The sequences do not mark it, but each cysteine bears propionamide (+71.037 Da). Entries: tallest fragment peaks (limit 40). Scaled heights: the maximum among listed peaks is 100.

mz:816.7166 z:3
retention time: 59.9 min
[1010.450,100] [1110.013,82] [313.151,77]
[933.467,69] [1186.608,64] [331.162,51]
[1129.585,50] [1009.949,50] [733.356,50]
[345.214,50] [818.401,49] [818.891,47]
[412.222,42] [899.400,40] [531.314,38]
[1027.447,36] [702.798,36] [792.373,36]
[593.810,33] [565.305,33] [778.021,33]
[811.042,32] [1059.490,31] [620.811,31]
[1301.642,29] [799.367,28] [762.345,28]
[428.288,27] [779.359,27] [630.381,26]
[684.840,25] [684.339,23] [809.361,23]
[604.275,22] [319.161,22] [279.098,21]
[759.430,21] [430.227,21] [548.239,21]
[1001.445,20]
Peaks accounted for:
m/z 319.16: y3 +DGK
m/z 762.35: y6 +QEW
m/z 899.40: y7 +H
m/z 1027.45: y8 +Q
m/z 684.34: y12(2+)
m/z 792.37: y14(2+) +TD
m/z 1009.95: y17(2+) +CNF
m/z 1059.49: y18(2+) +V
m/z 1110.01: y19(2+) +T
m/z 331.16: b3 +TQT
m/z 430.23: b4 +V
m/z 604.28: b5 +C
m/z 1001.45: y17-NH3(2+)
m/z 313.15: b3-H2O
m/z 412.22: b4-H2O
m/z 811.04: p-NH3(3+)
m/z 684.84: y12(2+) iso1
m/z 1010.45: y17(2+) iso1
Ranked matches: {"TQTVCNFTDGALVQHQEWDGK": "99%"}
Modifications: only the fixed ones; Molecular formula: C105H158N30O36S; Precursor error: +4.2 ppm; Intensity explained: 48%; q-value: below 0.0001; Precursor neutral mass: 2447.128 Da; Residues the ladder does not order: T1-Q2, N6-F7, T8-D9, G10-V13, Q16-W18, D19-K21

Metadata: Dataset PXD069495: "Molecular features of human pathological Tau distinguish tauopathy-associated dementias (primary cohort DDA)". The sample was obtained from Homo sapiens. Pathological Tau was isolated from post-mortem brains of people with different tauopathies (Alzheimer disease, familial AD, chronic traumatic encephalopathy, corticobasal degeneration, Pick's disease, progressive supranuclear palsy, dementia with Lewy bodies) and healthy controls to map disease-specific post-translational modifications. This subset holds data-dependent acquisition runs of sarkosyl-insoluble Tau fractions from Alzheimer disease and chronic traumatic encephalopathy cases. Recorded for this sample: material: cerebral cortex; clinical group: Alzheimer disease; extract: sarkosyl-insoluble fraction. Digestion of the proteins employed trypsin. Data acquired on timsTOF Pro.